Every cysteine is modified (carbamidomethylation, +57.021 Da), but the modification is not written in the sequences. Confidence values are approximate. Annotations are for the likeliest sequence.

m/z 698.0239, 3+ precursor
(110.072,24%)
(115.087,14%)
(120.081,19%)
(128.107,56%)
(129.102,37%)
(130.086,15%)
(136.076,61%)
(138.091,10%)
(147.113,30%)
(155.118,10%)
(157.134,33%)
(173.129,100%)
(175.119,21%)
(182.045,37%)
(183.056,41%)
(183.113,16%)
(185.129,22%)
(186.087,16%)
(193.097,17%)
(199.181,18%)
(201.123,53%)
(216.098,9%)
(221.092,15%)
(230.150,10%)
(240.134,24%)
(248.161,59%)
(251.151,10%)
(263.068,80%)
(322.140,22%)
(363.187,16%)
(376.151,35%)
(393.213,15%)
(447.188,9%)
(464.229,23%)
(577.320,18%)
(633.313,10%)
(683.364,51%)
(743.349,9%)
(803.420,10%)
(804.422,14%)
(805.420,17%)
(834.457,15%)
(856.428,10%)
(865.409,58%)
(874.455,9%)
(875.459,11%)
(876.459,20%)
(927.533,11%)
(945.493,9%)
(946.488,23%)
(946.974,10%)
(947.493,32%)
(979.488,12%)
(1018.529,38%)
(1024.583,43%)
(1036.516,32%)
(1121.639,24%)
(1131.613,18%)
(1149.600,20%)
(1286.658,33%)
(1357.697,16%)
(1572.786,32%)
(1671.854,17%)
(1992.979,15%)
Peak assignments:
147.113 y(1)+ +K
248.161 y(2)+ +T
363.187 y(3)+ +D
577.320 y(5)+ +LT
834.457 y(8)+ +SGI
1036.516 y(10)+ +SD
1149.600 y(11)+ +L
1286.658 y(12)+ +H
1357.697 y(13)+ +A
1572.786 y(15)+ +SQ
1671.854 y(16)+ +V
1992.979 y(19)+ +TGY
201.123 b(2)+ +VT
129.102 y(1)-H2O+
130.086 y(1)-NH3+
183.113 b(2)-H2O+
240.134 b(3)-H2O+
856.428 b(17)-H2O++
173.129 a(2)+
230.150 a(3)+
193.097 internal GY-CO
216.098 internal SQ
221.092 internal GY
251.151 internal HL
322.140 internal TGY
110.072 H immonium
136.076 Y immonium
Match: VTGYVSQAHLSDSGILTDTK (prob. 0.99)
Chemical formula: C90H146N24O33
Monoisotopic mass: 2091.0484 Da
Share of listed intensity explained: 45%
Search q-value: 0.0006
Residues whose order the peaks leave open: G3-Y4, S6-Q7, S11-D12, S13-I15, L16-T17

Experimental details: The study covers Spodoptera frugiperda and Trichoplusia ni. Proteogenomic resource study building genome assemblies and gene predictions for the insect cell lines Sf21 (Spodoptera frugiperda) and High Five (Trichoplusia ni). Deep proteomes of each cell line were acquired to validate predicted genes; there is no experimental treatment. Conditions of this sample: strain: Sf21; material: cells; extract: tryptic peptides, high pH reversed-phase prefractionated; method: MaxQuant Andromeda peak list, HCD FTMS. The sample was digested using trypsin. Note that fragments of known charge are reported as if singly charged.